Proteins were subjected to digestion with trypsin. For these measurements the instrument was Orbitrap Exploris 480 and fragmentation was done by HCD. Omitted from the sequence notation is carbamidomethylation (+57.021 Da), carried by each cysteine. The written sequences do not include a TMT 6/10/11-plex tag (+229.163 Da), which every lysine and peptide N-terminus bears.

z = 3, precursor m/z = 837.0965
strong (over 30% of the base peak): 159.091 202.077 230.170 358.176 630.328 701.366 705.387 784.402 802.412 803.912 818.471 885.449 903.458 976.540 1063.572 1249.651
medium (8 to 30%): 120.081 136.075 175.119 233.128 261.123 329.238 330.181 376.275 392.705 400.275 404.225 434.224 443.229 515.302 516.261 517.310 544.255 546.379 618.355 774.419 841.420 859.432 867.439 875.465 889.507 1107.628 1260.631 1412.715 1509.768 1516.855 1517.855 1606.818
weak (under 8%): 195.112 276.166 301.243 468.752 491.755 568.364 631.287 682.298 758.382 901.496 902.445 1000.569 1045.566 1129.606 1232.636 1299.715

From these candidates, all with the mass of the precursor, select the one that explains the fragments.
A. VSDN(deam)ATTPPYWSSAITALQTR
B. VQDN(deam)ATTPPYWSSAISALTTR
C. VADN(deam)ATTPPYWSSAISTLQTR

C
Matches (b and y ions) = 5 for A, 5 for B and 23 for C.

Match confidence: very high
Fragment matches: 136.075 [immonium Y] | 159.091 [immonium W] | 175.119 [y1] | 195.112 [int. PP] | 230.170 [whole tag] | 233.128 [int. PY-CO] | 261.123 [int. PY] | 276.166 [y2] | 301.243 [a1] | 329.238 [b1] | 358.176 [int. PPY] | 400.275 [b2] | 404.225 [y3] | 515.302 [b3] | 517.310 [y4] | 544.255 [int. PPYW] | 618.355 [y5] | 630.328 [b4] | 631.287 [int. PPYWS] | 701.366 [b5] | 705.387 [y6] | 774.419 [a6] | 784.402 [b6-H2O] | 802.412 [b6] | 803.912 [y14++] | 818.471 [y7] | 875.465 [a7] | 885.449 [b7-H2O] | 889.507 [y8] | 903.458 [b7] | 976.540 [y9] | 1045.566 [y10-H2O] | 1063.572 [y10] | 1232.636 [a10] | 1249.651 [y11] | 1260.631 [b10] | 1412.715 [y12] | 1509.768 [y13] | 1606.818 [y14]